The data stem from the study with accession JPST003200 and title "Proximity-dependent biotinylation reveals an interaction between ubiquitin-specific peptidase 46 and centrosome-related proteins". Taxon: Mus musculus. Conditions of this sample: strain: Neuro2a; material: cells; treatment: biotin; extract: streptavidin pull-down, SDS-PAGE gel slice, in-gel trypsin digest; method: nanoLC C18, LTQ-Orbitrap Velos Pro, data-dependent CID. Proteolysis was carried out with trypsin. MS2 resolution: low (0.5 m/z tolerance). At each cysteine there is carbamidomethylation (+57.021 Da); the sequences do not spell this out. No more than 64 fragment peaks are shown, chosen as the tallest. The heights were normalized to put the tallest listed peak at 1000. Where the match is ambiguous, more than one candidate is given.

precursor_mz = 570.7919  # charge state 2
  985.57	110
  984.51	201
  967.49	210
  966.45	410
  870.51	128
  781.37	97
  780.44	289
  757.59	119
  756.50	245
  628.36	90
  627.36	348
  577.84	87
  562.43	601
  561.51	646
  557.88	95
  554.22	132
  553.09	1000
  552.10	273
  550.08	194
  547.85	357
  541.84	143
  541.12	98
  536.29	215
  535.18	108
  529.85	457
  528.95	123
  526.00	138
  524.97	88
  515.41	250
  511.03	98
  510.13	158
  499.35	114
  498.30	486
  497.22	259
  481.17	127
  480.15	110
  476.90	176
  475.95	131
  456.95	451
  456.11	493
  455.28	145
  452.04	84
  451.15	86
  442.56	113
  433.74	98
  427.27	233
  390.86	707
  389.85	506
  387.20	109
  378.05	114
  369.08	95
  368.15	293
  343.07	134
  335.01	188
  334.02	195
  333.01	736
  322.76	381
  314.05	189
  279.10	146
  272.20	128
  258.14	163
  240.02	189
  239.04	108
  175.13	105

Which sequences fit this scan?
[-17.0265]-QQQEEALRR
Confidence: 98%

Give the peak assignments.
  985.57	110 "none"
  984.51	201 "none"
  967.49	210 "b8 M+1"
  966.45	410 "b8"
  870.51	128 "none"
  781.37	97 "none"
  780.44	289 "none"
  757.59	119 "none"
  756.50	245 "none"
  628.36	90 "none"
  627.36	348 "none"
  577.84	87 "none"
  562.43	601 "none"
  561.51	646 "p-H2O(2+)"
  557.88	95 "none"
  554.22	132 "none"
  553.09	1000 "none"
  552.10	273 "none"
  550.08	194 "none"
  547.85	357 "none"
  541.84	143 "none"
  541.12	98 "none"
  536.29	215 "none"
  535.18	108 "none"
  529.85	457 "none"
  528.95	123 "none"
  526.00	138 "none"
  524.97	88 "none"
  515.41	250 "y4"
  511.03	98 "none"
  510.13	158 "none"
  499.35	114 "none"
  498.30	486 "none"
  497.22	259 "b4"
  481.17	127 "none"
  480.15	110 "b4-NH3"
  476.90	176 "none"
  475.95	131 "none"
  456.95	451 "none"
  456.11	493 "none"
  455.28	145 "none"
  452.04	84 "none"
  451.15	86 "none"
  442.56	113 "none"
  433.74	98 "none"
  427.27	233 "y3-NH3"
  390.86	707 "none"
  389.85	506 "none"
  387.20	109 "y6(2+)"
  378.05	114 "none"
  369.08	95 "b3 M+1"
  368.15	293 "b3"
  343.07	134 "none"
  335.01	188 "none"
  334.02	195 "none"
  333.01	736 "none"
  322.76	381 "y5(2+)"
  314.05	189 "none"
  279.10	146 "none"
  272.20	128 "none"
  258.14	163 "y4(2+)"
  240.02	189 "b2"
  239.04	108 "none"
  175.13	105 "y1"

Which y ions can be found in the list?
y1, y4, y5 and y6.

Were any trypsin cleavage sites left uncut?
The number of missed sites is 1: after R8.

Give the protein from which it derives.
GRB10-interacting GYF protein 2 (Gigyf2, Q6Y7W8), residues 815 to 823.

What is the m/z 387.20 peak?
The peak at m/z 387.20 is assigned to y6(2+), which represents the last 6 residues (EEALRR), charge 2+.